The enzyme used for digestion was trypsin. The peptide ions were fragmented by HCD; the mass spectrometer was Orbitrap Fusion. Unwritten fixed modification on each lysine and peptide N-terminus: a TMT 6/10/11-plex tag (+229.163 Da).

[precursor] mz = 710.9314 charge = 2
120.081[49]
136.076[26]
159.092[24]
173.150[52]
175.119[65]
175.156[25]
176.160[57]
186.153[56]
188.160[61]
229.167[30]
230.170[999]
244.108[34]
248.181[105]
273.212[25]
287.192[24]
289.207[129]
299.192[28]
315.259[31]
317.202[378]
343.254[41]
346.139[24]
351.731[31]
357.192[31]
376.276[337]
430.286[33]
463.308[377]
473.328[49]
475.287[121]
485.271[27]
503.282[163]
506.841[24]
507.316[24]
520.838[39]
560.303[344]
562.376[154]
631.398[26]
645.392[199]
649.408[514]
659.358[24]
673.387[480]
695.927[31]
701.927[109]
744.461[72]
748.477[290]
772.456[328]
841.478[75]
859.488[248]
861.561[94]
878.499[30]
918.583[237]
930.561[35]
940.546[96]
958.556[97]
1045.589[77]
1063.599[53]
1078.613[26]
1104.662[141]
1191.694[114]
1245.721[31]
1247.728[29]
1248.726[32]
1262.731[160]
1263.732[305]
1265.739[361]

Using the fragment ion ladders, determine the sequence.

Precursor m/z 710.9314, charge 2+, neutral mass 1419.848 Da.

y ions: C-terminus first, starting mass water plus a proton (19.018):
y1 376.276: +357.258 = K(+229.16)
y2 463.308: +87.032 = S
y3 562.376: +99.068 = V
y4 649.408: +87.032 = S
y5 748.477: +99.069 = V
y6 861.561: +113.084 = L/I
y7 918.583: +57.022 = G
y8 1104.662: +186.079 = W
Subtract the last y ion from the whole peptide (MH+): 316.19 = S with the terminal +229.16

Starting from a proton (1.007), the b series reads from the N-terminus:
b1 317.202: +316.195 = S with the terminal +229.16
b2 503.282: +186.080 = W
b3 560.303: +57.021 = G
b4 673.387: +113.084 = L/I
b5 772.456: +99.069 = V
b6 859.488: +87.032 = S
b7 958.556: +99.068 = V
b8 1045.589: +87.033 = S
Subtracting water and the last b ion from MH+: 357.26 = K(+229.16)

Calculated mass 1419.849 Da; matched peptide SWGLVSVSK. These steps cannot tell L from I.

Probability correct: 0.99
What each peak is:
m/z 159.092: immonium W
m/z 230.170: whole tag
m/z 244.108: internal WG
m/z 289.207: a_1
m/z 317.202: b_1
m/z 357.192: internal WGL
m/z 376.276: y_1
m/z 463.308: y_2
m/z 475.287: a_2
m/z 485.271: b_2-18
m/z 503.282: b_2
m/z 560.303: b_3
m/z 562.376: y_3
m/z 631.398: y_4-18
m/z 645.392: a_4
m/z 649.408: y_4
m/z 673.387: b_4
m/z 701.927: precursor-18^2+
m/z 744.461: a_5
m/z 748.477: y_5
m/z 772.456: b_5
m/z 841.478: b_6-18
m/z 859.488: b_6
m/z 861.561: y_6
m/z 918.583: y_7
m/z 930.561: a_7
m/z 940.546: b_7-18
m/z 958.556: b_7
m/z 1045.589: b_8
m/z 1104.662: y_8